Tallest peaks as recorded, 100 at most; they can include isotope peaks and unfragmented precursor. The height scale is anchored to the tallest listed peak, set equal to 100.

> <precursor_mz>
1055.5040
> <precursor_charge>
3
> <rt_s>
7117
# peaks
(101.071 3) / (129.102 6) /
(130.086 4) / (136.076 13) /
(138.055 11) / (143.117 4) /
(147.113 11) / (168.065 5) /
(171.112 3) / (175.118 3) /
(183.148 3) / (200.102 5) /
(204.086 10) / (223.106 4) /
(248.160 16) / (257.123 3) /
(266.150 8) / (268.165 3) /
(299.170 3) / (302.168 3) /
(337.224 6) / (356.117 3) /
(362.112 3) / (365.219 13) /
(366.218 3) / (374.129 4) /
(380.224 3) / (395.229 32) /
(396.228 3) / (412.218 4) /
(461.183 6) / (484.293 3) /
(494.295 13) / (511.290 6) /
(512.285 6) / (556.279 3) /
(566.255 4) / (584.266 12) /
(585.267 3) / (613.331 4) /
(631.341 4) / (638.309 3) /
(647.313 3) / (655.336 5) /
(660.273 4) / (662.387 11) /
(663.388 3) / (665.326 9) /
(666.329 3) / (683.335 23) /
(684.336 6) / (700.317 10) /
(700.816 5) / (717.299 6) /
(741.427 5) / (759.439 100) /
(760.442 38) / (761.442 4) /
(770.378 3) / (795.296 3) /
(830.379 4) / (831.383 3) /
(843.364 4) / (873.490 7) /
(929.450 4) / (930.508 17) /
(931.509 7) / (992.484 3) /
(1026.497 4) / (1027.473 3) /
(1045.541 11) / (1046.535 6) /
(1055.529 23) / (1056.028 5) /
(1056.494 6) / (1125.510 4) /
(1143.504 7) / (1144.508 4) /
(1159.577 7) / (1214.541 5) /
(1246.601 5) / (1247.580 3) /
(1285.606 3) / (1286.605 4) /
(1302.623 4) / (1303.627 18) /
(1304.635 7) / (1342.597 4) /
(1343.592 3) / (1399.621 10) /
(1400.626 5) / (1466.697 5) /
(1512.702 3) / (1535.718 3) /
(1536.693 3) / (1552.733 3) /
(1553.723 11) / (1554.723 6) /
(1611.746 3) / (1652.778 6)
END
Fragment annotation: y7 (759.439), y7+i (760.442), y3 (395.229), b8 (683.335), y13 (1303.627), y9 (930.508), y2 (248.160), internal PPAV (365.219), y4 (494.295), immonium Y (136.076), b7 (584.266), y1 (147.113), y15 (1553.723), y6 (662.387), y10 (1045.541), b15 (1399.621), b8-H2O (665.326), internal PPA (266.150), b12 (1143.504), y8 (873.490), y13+i (1304.635), y11 (1159.577), y9+i (931.509), b8+i (684.336), internal VC(+57.02)SN (461.183), y1-H2O (129.102), internal PPAVF (512.285), y15+i (1554.723), y16 (1652.778), b13 (1214.541), a8 (655.336), b15+i (1400.626), y12 (1246.601), internal AQ (200.102), y14 (1466.697), y7-H2O (741.427), b7-H2O (566.255), y13-NH3 (1286.605), b12+i (1144.508), internal PPAVFT (613.331), y7+2i (761.442), b14 (1342.597), y1-NH3 (130.086), b12-H2O (1125.510), b5 (374.129), b9 (843.364), internal VA-CO (143.117), internal AQG (257.123), y15-NH3 (1536.693), y13-H2O (1285.606), internal VAQ (299.170), y3+i (396.228), immonium Q (101.071), internal GPL (268.165), internal C(+57.02)SN (362.112), b8-H2O+i (666.329), b7+i (585.267), y15-H2O (1535.718), b14+i (1343.592), b5-H2O (356.117), internal PPAV+i (366.218), internal VA (171.112), y6+i (663.388), b16 (1512.702), y7²⁺ (380.224)
Plausible peptides:
  GDSGGPLVC(+57.02)SNVAQGIVSYGSNN(+0.98)GNPPAVFTK	0.98
Molecular formula: C135H210N38O48S
Monoisotopic mass: 3163.4880 Da
Matched intensity: 77%
Cleavages seen: 23 of 31
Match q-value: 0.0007
From protein: Cathepsin G (Ctsg, P28293)
Observed mass: 3163.490 Da

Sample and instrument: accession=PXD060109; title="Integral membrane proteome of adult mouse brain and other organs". Biological source: Mus musculus. Sample conditions: genotype: wild type; material: spleen; extract: integral membrane fraction (carbonate-extracted); time: adult. Enzymatic digestion was performed using trypsin.